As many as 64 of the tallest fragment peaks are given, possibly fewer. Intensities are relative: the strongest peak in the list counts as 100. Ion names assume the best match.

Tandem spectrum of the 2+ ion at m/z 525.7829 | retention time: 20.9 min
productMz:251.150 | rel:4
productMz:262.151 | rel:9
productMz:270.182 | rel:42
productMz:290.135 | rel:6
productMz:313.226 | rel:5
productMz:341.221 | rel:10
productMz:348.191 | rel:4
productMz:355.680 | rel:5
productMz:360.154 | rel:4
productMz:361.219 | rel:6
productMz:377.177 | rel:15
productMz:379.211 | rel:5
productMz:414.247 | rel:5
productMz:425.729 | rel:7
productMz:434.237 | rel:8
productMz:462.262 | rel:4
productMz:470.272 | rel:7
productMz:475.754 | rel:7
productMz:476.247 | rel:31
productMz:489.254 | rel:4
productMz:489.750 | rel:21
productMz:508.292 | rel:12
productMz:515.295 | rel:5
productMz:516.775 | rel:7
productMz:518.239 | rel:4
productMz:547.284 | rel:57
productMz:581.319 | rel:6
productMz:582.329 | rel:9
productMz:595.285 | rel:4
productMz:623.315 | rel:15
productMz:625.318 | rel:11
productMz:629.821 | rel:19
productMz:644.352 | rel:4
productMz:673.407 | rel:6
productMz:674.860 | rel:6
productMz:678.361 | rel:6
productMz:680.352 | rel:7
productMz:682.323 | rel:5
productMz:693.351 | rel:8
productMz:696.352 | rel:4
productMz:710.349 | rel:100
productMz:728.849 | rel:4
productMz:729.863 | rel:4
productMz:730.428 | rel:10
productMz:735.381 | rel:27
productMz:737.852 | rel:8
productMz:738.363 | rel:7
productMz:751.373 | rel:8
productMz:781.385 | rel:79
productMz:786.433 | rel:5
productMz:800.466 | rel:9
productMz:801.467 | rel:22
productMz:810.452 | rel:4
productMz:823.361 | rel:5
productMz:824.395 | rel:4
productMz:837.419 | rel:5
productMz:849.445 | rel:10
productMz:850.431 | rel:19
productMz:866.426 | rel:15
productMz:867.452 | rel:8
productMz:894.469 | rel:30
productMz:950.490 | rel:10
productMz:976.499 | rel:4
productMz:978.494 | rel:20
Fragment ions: 710.349 y6, 781.385 y7, 547.284 y5, 270.182 b3, 476.247 y4, 894.469 y8, 377.177 y3, 341.221 b4, 516.775 parent-H2O++, 355.680 y6++, 313.226 a4, 348.191 int(LAY), 360.154 y3-NH3
Proposed sequence: GVLAYAVSDR
Confidence in the match: confident, 99%
PTMs: none
Calculated mass: 1049.5506 Da
Error: +0.7 ppm
Cleavages seen: 6 of 9
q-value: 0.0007
Protein match: SsnA protein (ssnA, Q1CYT7)

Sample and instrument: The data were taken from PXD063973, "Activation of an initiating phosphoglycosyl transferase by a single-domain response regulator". The biological material was derived from Myxococcus xanthus DK 1622. Recorded for this sample: strain: DK1622 background; material: cells. The proteins were cleaved with trypsin. Tandem mass spectra were obtained on Orbitrap Exploris 480 by means of HCD fragmentation.